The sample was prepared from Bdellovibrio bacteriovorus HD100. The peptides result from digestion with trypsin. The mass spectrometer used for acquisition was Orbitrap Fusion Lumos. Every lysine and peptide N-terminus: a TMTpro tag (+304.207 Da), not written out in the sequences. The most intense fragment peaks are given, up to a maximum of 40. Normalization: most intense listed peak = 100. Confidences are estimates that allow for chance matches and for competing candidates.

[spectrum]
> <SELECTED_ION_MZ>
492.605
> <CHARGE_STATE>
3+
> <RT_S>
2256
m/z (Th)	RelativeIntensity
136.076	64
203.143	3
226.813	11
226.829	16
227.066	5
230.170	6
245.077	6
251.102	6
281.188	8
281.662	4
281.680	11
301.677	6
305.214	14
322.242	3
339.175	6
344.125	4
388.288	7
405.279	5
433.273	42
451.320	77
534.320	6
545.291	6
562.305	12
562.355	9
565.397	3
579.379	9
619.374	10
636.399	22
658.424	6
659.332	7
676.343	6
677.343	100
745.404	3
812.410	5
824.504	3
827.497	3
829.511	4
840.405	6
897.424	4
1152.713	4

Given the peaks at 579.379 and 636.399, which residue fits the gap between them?
The separation is 57.020, consistent with glycine (G) at residue mass 57.021.

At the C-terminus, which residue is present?
Lysine, symbol K.

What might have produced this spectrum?
QEDYGQK, 0.99

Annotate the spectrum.
677.343 → b3
451.320 → y1
136.076 → immonium Y
433.273 → b1
636.399 → y3
305.214 → cleaved tag
281.680 → y2-NH3++
619.374 → y3-NH3
562.355 → y2-NH3
579.379 → y2
659.332 → b3-H2O
840.405 → b4
245.077 → ED internal
545.291 → b2-NH3
534.320 → a2
405.279 → a1
812.410 → a4
227.066 → ED-H2O internal
897.424 → b5

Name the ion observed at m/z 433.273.
The peak at m/z 433.273 comes from b1, that is, the first residue (Q), charge 1+.

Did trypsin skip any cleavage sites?
Zero.

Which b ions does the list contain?
b1, b3, b4 and b5.

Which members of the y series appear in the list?
y1, y2 and y3.